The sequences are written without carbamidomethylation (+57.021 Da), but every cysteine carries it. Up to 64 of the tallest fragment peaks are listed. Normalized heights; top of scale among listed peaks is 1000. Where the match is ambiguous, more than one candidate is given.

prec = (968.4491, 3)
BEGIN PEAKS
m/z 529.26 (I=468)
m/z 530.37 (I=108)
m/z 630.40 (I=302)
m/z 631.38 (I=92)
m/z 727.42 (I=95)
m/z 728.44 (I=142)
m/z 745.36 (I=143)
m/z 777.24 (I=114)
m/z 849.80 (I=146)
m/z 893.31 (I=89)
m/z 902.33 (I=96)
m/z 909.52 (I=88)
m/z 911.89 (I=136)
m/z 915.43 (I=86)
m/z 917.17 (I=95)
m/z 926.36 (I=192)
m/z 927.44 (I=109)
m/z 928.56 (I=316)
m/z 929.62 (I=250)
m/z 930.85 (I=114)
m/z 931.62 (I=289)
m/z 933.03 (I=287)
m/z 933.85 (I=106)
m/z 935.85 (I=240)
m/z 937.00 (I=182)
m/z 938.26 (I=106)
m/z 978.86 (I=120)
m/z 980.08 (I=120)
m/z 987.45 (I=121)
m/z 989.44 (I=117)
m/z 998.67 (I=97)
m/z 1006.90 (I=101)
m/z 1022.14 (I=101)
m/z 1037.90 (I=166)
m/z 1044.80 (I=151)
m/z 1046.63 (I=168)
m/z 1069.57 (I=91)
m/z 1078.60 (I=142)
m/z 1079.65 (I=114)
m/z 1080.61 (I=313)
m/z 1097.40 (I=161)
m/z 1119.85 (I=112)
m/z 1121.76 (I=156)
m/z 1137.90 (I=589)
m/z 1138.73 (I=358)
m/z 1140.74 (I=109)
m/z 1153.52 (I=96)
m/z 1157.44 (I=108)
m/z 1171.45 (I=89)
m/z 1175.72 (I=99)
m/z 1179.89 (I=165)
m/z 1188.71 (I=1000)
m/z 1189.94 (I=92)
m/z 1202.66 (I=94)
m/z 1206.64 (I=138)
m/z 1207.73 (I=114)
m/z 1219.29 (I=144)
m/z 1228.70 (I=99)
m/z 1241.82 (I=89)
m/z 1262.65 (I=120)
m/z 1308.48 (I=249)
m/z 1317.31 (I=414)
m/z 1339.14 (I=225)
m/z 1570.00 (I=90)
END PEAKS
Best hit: NICLAKLDPDSLDIEQM[+15.9949]WDTPCPR
Assignment confidence: high, 90%
Could also be: none in contention
Mods: oxidation on M17 | Calculated mass: 2902.3300 Da | Error: -1.5 ppm | Explained intensity: 27% | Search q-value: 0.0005 | Source protein: Olfactomedin-like protein 3 (OLFML3, Q25C36) | Protein positions: 282-305 | Species: Gallus gallus | Neutral mass: 2902.325 Da
Annotation: {"y4": 529.26, "y5": 630.40, "y6": 745.36, "y8": 1078.60, "y9": 1206.64, "b8": 928.56, "b10": 1140.74, "b15²⁺": 849.80, "b19²⁺": 1137.90, "y6-H2O": 727.42, "b13²⁺ or y6-NH3": 728.44, "y4 13C": 530.37, "y5 13C": 631.38, "y8 13C": 1079.65, "y9 13C": 1207.73}

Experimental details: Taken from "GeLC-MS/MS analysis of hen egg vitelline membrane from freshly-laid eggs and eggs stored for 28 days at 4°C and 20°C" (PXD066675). Source organism: Gallus gallus. Experimental condition: strain: Lohmann Tradition laying hens; material: egg vitelline membrane; time: 0 days (freshly laid); treatment: none (freshly laid). Protein cleavage by trypsin. Instrument of acquisition: LTQ Orbitrap Velos. Fragments were measured at unit resolution, so match them within 0.5 m/z.